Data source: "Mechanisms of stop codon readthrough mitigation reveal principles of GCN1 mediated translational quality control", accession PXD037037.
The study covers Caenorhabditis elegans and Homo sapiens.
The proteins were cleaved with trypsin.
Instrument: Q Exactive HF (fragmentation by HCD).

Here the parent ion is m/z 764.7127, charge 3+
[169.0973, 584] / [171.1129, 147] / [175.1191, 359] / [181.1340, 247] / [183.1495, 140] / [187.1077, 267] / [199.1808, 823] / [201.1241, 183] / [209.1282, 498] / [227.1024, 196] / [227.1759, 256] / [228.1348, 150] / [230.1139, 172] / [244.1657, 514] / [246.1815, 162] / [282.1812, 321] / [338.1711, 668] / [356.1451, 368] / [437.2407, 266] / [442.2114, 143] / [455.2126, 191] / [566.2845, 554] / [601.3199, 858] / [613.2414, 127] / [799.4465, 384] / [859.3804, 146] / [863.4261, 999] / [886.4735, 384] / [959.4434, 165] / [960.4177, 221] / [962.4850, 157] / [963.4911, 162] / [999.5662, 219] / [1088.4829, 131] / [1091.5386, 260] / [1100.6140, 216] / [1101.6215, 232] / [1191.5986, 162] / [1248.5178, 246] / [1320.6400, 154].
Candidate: LIGW[Dioxidation]RPTDYQENSVPEEVK (30%)
Neutral mass: 2291.116 Da
Assigned peaks:
246.1815  y2
601.3199  y5
227.1759  b2
959.4434  b16^2
199.1808  a2